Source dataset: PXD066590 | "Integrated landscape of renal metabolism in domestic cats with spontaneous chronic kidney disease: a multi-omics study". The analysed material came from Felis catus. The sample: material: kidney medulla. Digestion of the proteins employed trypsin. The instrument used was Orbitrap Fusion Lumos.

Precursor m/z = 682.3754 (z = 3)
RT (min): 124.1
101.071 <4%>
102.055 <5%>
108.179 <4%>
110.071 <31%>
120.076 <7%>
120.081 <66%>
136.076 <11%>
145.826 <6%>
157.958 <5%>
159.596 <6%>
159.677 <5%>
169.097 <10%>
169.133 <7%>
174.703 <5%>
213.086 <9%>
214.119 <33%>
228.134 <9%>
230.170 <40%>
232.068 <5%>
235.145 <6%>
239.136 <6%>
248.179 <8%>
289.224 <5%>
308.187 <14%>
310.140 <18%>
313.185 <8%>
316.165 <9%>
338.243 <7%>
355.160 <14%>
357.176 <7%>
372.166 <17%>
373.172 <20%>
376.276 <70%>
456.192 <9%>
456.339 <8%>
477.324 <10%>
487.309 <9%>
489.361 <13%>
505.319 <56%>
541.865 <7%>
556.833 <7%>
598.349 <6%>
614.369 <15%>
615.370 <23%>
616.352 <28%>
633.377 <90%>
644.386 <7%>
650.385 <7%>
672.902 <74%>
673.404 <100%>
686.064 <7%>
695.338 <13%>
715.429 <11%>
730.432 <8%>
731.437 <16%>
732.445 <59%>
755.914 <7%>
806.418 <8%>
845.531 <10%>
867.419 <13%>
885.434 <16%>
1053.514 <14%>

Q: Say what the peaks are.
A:
376.276,y1 +K(tmt)
505.319,y2 +E
633.377,y3 +Q
732.445,y4 +V
845.531,y5 +L
214.119,b2 +VN
313.185,b3 +V
885.434,b8
1053.514,b10 +PA
487.309,y2-H2O
615.370,y3-H2O
616.352,y3-NH3
308.187,y3-H2O++
867.419,b8-H2O
169.097,int PA
228.134,int VQ
316.165,int PAF
357.176,int QLD
101.071,immonium Q
102.055,immonium E
120.081,immonium F
230.170,cleaved tag

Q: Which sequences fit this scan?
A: VNVQLDESPAFLVQEK(tmt)
Chance of being right: 0.99
Other candidates: n/a

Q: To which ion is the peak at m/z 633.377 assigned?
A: You are looking at y3 at m/z 633.377, which corresponds to the last 3 residues (QEK), charge 1+.

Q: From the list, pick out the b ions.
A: b2, b3, b8 and b10.

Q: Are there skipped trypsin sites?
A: It has none.

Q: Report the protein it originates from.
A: Alpha-2-macroglobulin (A2M, A0ABI7YCN6), residues 816 to 831.